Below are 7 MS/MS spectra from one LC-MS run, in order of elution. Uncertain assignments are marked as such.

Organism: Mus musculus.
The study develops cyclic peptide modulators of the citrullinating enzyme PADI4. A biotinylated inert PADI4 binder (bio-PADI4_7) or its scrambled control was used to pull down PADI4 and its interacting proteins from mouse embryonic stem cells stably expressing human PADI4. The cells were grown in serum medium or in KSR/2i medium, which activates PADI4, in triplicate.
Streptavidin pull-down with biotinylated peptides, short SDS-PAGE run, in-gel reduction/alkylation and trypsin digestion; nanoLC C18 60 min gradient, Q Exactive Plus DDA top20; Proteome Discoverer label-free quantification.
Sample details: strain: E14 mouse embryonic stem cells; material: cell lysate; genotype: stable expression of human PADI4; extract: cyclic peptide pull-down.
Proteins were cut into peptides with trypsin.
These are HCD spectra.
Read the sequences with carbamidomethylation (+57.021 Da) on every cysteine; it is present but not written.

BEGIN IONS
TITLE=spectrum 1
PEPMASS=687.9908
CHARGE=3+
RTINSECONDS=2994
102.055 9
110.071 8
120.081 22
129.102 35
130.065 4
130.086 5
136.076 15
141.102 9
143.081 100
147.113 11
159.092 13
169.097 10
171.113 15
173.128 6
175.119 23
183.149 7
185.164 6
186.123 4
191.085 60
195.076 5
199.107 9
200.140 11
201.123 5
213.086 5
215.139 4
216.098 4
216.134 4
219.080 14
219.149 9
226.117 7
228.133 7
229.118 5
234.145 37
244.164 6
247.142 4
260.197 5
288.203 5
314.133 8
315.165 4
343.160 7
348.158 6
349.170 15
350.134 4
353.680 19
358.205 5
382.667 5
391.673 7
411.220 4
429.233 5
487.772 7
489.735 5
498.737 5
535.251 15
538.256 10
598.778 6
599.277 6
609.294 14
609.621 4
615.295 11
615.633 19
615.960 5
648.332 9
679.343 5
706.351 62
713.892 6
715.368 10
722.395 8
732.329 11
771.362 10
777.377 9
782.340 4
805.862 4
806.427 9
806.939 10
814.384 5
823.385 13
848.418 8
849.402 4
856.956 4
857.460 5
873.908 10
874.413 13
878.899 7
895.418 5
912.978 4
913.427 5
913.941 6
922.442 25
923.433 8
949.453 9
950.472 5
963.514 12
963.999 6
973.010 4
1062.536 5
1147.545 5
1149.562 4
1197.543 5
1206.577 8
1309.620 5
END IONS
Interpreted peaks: 102.06: imm. E, 110.07: imm. H, 129.10: y1-H2O, 130.09: y1-NH3, 147.11: y1, 159.09: imm. W, 191.09: a2, 216.13: y2-H2O, 219.08: b2, 234.15: y2, 349.17: y3, 535.25: y4, 598.78: b12-H2O²⁺, 599.28: b12-H2O²⁺ M+1, 615.30: y17³⁺, 615.63: y17³⁺ M+1, 648.33: y5, 771.36: y14-NH3²⁺, 777.38: y6, 814.38: y15-H2O²⁺, 823.39: y15²⁺, 848.42: y7, 873.91: y16²⁺, 874.41: y16²⁺ M+1, 913.43: y17-H2O²⁺, 913.94: y17-NH3²⁺, 922.44: y17²⁺, 949.45: y8, 1062.54: y9, 1149.56: y10, 1197.54: b12-NH3, 1206.58: y11
Top hit: SMPTSQSHGSLTAELWDSK - 99%
Mods: none | Molecular formula: C87H136N24O32S | Mass error: +1.6 ppm | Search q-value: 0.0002 | Protein's organism: Mus musculus

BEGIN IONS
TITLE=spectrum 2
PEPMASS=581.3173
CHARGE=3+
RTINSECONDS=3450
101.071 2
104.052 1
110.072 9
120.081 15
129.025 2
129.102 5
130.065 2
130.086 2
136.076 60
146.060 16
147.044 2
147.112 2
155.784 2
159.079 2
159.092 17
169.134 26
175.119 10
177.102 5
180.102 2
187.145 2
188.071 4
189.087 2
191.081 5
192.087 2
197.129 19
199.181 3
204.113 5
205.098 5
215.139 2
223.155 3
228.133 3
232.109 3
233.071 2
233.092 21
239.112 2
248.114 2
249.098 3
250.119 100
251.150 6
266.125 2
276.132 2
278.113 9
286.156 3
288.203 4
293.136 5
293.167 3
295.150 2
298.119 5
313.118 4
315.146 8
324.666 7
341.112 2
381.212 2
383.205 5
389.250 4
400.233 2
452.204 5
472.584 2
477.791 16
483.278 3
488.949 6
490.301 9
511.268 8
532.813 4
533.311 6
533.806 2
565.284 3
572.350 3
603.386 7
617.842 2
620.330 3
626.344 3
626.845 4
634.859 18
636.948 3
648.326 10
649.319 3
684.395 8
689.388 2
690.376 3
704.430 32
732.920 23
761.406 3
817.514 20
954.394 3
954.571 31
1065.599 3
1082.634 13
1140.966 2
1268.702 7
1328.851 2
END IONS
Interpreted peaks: 101.07: imm. Q, 110.07: imm. H, 136.08: imm. Y, 159.09: imm. W, 169.13: int(PV-CO), 175.12: y1, 187.15: int(IT-CO), 197.13: int(PV), 215.14: int(IT), 223.16: int(HI-CO), 250.12: a2, 251.15: int(HI), 266.13: int(QH), 278.11: b2, 286.16: int(VW), 288.20: y2, 315.15: int(WQ), 383.21: int(PVW), 389.25: y3, 452.20: int(WQH), 477.79: y8²⁺, 488.95: y12³⁺, 490.30: y4, 511.27: int(PVWQ), 532.81: y9-H2O²⁺, 533.31: y9-NH3²⁺, 565.28: int(WQHI), 603.39: y5, 626.34: y10-NH3²⁺, 634.86: y10²⁺, 648.33: int(PVWQH), 684.40: y11²⁺, 704.43: y6, 732.92: y12²⁺, 761.41: int(PVWQHI), 817.51: y7, 954.57: y8, 1065.60: y9-NH3, 1082.63: y9, 1268.70: y10
Top hit: NYPVWQHITLTTLR - 99%
Mods: none | Molecular formula: C81H124N22O21 | Mass error: -0.6 ppm | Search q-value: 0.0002 | Protein's organism: Mus musculus

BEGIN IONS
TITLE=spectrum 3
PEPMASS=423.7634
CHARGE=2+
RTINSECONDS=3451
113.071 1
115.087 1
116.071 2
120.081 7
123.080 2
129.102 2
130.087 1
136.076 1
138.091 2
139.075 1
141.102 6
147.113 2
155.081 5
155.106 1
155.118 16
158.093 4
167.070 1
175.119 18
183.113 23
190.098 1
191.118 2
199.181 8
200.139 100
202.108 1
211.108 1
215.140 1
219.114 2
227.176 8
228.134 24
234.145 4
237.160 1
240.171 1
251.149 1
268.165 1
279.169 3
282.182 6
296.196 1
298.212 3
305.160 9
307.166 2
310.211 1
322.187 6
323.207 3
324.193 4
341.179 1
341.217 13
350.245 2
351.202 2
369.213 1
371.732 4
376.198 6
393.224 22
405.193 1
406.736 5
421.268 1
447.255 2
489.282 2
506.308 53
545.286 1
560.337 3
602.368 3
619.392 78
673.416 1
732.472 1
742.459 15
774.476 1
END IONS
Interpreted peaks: 120.08: imm. F, 158.09: y1-NH3, 175.12: y1, 191.12: int(AF-CO), 199.18: int(LL-CO), 200.14: a2, 211.11: b2-NH3, 219.11: int(AF), 227.18: int(LL), 228.13: b2, 298.21: int(LLA), 305.16: y2-NH3, 322.19: y2, 323.21: b3-H2O, 324.19: b3-NH3, 341.22: b3, 376.20: y3-NH3, 393.22: y3, 489.28: y4-NH3, 506.31: y4, 602.37: y5-NH3, 619.39: y5, 732.47: y6
Top hit: NLLLAFR - 99%
Mods: none | Molecular formula: C40H67N11O9 | Mass error: -0.1 ppm | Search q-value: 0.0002 | Protein's organism: Mus musculus

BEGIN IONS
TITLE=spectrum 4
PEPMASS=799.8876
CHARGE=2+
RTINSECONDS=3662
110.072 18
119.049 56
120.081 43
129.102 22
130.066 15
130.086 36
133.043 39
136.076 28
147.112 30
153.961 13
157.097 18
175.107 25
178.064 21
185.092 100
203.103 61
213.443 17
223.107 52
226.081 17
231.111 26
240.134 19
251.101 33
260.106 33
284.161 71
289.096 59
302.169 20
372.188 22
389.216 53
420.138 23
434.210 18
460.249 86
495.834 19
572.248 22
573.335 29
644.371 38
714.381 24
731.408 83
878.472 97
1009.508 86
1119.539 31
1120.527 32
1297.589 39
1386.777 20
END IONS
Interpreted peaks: 120.08: imm. F, 129.10: y1-H2O, 130.09: y1-NH3, 133.04: imm. C(cam), 147.11: y1, 175.11: a2, 185.09: b2-H2O, 203.10: b2, 260.11: int(VC), 284.16: b3-H2O, 289.10: int(CQ), 302.17: b3, 372.19: y3-NH3, 389.22: y3, 420.14: int(CQM), 460.25: y4, 572.25: b5-H2O, 573.34: y5, 644.37: y6, 714.38: y7-NH3, 731.41: y7, 878.47: y8, 1009.51: y9, 1120.53: y10-NH3, 1297.59: y11
Top hit: TTVCQMFSALANQK - 99%
Mods: only the fixed ones | Molecular formula: C67H111N19O22S2 | Mass error: +0.9 ppm | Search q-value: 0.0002 | Protein's organism: Mus musculus

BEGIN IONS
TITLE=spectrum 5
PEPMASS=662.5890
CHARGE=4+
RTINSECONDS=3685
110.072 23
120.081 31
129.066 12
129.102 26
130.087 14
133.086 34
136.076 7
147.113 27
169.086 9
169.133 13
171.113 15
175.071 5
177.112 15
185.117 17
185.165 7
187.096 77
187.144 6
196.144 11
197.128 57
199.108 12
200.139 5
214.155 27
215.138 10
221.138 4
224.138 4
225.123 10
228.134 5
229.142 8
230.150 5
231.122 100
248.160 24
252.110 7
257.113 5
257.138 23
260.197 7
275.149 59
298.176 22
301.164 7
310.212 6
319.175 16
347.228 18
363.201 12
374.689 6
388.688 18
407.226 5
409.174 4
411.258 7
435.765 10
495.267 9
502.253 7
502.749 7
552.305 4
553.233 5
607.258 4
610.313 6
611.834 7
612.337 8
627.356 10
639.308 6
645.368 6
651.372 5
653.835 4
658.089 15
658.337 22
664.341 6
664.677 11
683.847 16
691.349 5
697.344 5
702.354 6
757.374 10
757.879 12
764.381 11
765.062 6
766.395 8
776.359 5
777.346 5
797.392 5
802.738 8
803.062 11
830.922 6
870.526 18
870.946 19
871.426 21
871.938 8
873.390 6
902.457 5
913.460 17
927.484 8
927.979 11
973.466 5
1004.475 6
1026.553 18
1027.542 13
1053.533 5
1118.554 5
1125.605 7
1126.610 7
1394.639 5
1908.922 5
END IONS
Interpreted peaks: 110.07: imm. H, 120.08: imm. F, 129.10: y1-H2O, 130.09: y1-NH3, 147.11: y1, 214.16: a2, 224.14: b2-H2O, 225.12: b2-NH3, 230.15: y2-H2O, 248.16: y2, 347.23: y3, 388.69: b7-H2O²⁺, 495.27: y8²⁺, 502.25: b9-H2O²⁺, 502.75: b9-NH3²⁺, 610.31: y10²⁺, 639.31: b6-H2O, 658.09: p-H2O⁴⁺, 658.34: p-NH3⁴⁺, 664.34: y16³⁺, 664.68: y16³⁺ M+1, 683.85: y11²⁺, 702.35: y17³⁺, 757.37: y12²⁺, 757.88: y12²⁺ M+1, 764.38: y19³⁺, 776.36: b7-H2O, 777.35: b7-NH3, 802.74: y20³⁺, 870.95: y14²⁺, 927.48: y15²⁺, 927.98: y15²⁺ M+1, 1004.48: b9-NH3, 1118.55: y9
Top hit: QIDSVNHINLFFTELREEDVTK - 99%
Mods: none | Molecular formula: C117H183N31O39 | Mass error: -0.8 ppm | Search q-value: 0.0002 | Protein's organism: Mus musculus

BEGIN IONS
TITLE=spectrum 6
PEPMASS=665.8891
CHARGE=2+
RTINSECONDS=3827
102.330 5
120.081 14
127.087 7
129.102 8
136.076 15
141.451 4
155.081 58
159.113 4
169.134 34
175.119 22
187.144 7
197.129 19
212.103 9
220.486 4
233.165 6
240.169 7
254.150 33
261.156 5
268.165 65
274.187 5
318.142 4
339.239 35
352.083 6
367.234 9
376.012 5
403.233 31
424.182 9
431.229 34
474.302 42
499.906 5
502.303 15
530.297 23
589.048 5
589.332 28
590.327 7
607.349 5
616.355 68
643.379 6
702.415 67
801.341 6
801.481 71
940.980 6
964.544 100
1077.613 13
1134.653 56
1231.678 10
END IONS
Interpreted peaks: 127.09: int(PG-CO), 136.08: imm. Y, 155.08: int(PG), 169.13: a2, 175.12: y1, 197.13: b2, 254.15: b3, 268.17: int(PGL), 274.19: y2, 339.24: a4, 367.23: b4, 431.23: int(PGLY), 474.30: y4, 502.30: a5, 530.30: b5, 589.33: y5, 607.35: y11-H2O²⁺, 616.36: y11²⁺, 643.38: int(PGLYVI), 702.42: y6, 801.48: y7, 964.54: y8, 1134.65: y10
Top hit: VPGLYVIDSIVR - 99%
Mods: none | Molecular formula: C62H103N15O17 | Mass error: -1.5 ppm | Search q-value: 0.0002

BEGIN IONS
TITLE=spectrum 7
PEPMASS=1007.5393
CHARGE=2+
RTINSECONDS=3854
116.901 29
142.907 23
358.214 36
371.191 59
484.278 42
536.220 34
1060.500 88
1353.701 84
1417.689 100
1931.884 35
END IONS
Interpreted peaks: 358.21: int(LPF), 371.19: b4, 484.28: b5, 1060.50: y10, 1417.69: y13
Top hit: LAADLLPFIPSM[Oxidation]TPGEVAR - 60% / another sequence or form - 40%